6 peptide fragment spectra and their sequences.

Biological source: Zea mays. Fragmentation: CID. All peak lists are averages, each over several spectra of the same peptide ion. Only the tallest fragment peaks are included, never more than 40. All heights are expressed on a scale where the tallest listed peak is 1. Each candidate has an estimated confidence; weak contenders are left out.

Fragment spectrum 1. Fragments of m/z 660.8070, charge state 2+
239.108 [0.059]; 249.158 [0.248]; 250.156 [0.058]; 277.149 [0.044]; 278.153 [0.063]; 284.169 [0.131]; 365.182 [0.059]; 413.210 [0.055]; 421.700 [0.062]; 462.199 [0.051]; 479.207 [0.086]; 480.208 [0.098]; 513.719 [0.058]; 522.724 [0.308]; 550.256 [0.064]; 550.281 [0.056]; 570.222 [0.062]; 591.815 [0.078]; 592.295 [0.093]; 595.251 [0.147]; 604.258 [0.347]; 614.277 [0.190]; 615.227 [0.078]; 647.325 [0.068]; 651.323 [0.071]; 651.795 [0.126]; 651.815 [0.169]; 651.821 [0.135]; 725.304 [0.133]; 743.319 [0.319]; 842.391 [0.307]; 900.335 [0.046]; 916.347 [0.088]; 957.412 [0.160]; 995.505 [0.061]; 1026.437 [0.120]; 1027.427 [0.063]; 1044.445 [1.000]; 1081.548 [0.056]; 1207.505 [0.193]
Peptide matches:
1. IYSDVENSEHK (prob. 99%)
Peak labels: {"249.158": "a2+", "277.149": "b2+", "284.169": "y2+", "413.210": "y3+", "421.700": "y7++", "479.207": "b4+", "513.719": "y9-H2O++", "522.724": "y9++", "595.251": "y10-H2O++", "604.258": "y10++", "614.277": "y5+", "651.795": "parent-H2O++", "725.304": "y6-H2O+", "743.319": "y6+", "842.391": "y7+", "957.412": "y8+", "1026.437": "y9-H2O+", "1027.427": "y9-NH3+", "1044.445": "y9+", "1207.505": "y10+"}

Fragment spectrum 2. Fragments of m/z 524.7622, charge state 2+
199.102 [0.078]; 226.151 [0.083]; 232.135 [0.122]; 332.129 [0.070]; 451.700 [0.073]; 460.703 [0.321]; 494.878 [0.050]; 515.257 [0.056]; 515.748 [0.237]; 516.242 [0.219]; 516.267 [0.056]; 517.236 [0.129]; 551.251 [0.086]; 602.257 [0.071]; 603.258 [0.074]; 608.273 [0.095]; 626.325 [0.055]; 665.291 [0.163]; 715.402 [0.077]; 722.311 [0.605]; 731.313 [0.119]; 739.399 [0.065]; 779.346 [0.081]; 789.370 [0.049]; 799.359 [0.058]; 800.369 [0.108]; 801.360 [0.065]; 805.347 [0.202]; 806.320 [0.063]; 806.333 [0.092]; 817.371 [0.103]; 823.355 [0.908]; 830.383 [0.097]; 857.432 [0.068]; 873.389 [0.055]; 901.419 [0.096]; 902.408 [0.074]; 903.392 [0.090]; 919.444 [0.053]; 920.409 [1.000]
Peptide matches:
1. KPTGGGFGDGR (prob. 99%)
Peak labels: {"199.102": "internal-PT", "226.151": "b2+", "232.135": "y2+", "451.700": "y10-H2O++", "460.703": "y10++", "515.748": "parent-H2O++", "516.242": "parent-NH3++", "517.236": "internal-PTGGGF", "551.251": "y5+", "608.273": "y6+", "665.291": "y7+", "722.311": "y8+", "789.370": "a9+", "799.359": "b9-H2O+", "805.347": "y9-H2O+", "806.333": "y9-NH3+", "817.371": "b9+", "823.355": "y9+", "902.408": "y10-H2O+", "903.392": "y10-NH3+", "920.409": "y10+"}

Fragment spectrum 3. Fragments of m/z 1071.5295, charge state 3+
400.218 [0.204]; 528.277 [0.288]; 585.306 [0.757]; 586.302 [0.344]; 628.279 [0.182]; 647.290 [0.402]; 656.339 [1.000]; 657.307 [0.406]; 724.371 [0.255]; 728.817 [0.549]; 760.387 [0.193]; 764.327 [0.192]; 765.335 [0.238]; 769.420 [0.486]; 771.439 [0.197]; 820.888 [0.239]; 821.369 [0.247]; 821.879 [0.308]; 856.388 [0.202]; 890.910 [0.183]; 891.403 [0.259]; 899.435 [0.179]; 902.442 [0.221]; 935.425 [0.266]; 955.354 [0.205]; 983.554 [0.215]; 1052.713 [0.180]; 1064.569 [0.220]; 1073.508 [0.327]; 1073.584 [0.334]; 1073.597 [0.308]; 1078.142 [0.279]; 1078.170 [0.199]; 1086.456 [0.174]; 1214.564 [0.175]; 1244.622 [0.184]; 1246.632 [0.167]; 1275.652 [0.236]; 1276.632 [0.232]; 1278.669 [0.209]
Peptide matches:
1. IGDEEIDENALEQALSAAVTC[Carbamidomethyl]TILAGAGPQR (prob. 90%)
Peak labels: {"400.218": "y3+", "528.277": "y5+", "585.306": "y6+", "586.302": "y6+ isotope", "656.339": "y7+", "657.307": "b6+", "769.420": "y8+", "983.554": "y10+", "1086.456": "b10+", "1244.622": "y12+", "1278.669": "y25++"}

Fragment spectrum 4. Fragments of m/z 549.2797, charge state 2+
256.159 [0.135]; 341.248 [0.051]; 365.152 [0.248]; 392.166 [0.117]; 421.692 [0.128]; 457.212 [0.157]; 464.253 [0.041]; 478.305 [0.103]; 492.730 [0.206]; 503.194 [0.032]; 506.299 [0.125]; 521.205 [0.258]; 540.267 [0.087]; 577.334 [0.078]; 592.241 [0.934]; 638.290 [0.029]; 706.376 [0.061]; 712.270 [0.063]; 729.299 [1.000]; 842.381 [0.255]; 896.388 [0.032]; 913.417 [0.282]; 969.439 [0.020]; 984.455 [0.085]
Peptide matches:
1. LAALHAEGC[Carbamidomethyl]R (prob. 99%)
Peak labels: {"256.159": "b3+", "365.152": "y6++", "392.166": "y3+", "421.692": "y7++", "457.212": "y8++", "478.305": "a5+", "492.730": "y9++", "503.194": "y4-H2O+", "506.299": "b5+", "521.205": "y4+", "540.267": "parent-H2O++", "577.334": "b6+", "592.241": "y5+", "706.376": "b7+", "712.270": "y6-NH3+", "729.299": "y6+", "842.381": "y7+", "896.388": "y8-NH3+", "913.417": "y8+", "984.455": "y9+"}

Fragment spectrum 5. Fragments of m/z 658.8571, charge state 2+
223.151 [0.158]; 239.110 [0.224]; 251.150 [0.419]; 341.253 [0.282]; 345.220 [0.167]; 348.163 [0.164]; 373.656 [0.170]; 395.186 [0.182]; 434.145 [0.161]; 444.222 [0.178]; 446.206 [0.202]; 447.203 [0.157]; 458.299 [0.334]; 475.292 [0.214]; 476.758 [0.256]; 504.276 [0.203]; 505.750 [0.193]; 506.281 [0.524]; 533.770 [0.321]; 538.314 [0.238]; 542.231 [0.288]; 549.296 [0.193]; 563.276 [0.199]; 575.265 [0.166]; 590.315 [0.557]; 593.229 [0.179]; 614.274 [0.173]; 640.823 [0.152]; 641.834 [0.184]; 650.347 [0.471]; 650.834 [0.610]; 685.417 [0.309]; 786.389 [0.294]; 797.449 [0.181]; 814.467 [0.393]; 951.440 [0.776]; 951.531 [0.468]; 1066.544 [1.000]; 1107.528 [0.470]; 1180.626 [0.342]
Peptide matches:
1. HLDHENIIGIR (prob. 99%)
Peak labels: {"223.151": "a2+", "251.150": "b2+", "345.220": "y3+", "348.163": "b3-H2O+", "373.656": "b6++", "458.299": "y4+", "533.770": "y9++", "563.276": "b10-NH3++", "590.315": "y10++", "614.274": "b5-H2O+", "650.347": "parent-NH3++", "685.417": "y6+", "797.449": "y7-NH3+", "814.467": "y7+", "951.531": "y8+", "1066.544": "y9+"}

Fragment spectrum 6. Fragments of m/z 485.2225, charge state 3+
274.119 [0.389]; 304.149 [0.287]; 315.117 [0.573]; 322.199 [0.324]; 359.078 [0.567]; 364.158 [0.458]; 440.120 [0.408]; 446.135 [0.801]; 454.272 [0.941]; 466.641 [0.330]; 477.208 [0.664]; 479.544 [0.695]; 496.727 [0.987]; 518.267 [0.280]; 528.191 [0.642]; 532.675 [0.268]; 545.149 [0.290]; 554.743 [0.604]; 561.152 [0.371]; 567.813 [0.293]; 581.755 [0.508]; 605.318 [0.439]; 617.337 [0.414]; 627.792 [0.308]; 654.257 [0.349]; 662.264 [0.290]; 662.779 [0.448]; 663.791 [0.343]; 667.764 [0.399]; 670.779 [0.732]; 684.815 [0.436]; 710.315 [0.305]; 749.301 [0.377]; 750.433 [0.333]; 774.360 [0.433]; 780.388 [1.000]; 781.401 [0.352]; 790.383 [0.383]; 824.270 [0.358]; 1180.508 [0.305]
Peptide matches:
1. IC[Carbamidomethyl]GNNDYYHGLK (prob. 99%)
Peak labels: {"274.119": "b2+", "446.135": "internal-C[Carbamidomethyl]GNN", "454.272": "y4+", "479.544": "parent-NH3+++", "496.727": "y8-NH3++", "581.755": "y10-H2O++", "617.337": "y5+", "654.257": "b11++", "662.264": "y11-NH3++", "670.779": "y11++", "780.388": "y6+", "781.401": "y6+ isotope", "1180.508": "y10+"}